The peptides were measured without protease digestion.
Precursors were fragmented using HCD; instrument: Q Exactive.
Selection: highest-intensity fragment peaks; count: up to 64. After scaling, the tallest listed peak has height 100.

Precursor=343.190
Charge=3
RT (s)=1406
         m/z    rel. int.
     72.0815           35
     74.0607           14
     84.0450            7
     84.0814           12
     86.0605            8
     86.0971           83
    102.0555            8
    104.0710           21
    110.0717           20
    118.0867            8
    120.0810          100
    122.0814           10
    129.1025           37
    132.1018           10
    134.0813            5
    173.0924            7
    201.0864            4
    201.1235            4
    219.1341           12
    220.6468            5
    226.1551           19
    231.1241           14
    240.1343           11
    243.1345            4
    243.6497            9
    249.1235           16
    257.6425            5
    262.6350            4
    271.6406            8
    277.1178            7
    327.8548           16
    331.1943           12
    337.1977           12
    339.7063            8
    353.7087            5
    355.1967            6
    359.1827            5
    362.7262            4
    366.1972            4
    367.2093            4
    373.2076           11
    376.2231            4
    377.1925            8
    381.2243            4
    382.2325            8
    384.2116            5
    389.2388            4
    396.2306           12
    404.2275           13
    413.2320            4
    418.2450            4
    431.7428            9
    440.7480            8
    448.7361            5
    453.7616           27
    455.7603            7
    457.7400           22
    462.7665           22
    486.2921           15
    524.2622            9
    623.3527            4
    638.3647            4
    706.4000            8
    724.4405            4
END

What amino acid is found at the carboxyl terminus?
It is leucine or isoleucine (L/I).

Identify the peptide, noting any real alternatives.
FEKHPKEL - confident

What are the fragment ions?
m/z 120.0810: F immonium
m/z 86.0971: L/I immonium
m/z 110.0717: H immonium
m/z 226.1551: int(PK)
m/z 249.1235: a2
m/z 486.2921: y4
m/z 84.0814: K-NH3 immonium
m/z 132.1018: y1
m/z 243.6497: y4++
m/z 524.2622: b4-H2O
m/z 431.7428: y7-H2O++
m/z 102.0555: E immonium
m/z 271.6406: b4++
m/z 440.7480: y7++
m/z 84.0450: E-H2O immonium
m/z 277.1178: b2
m/z 355.1967: int(PKE)
m/z 384.2116: b6++
m/z 448.7361: b7++
m/z 623.3527: y5
m/z 389.2388: y3
m/z 376.2231: y6++
m/z 243.1345: y2-H2O
m/z 262.6350: b4-H2O++

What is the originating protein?
Large ribosomal subunit protein mL51 (MRPL51, Q4U2R6), residues 66 to 73.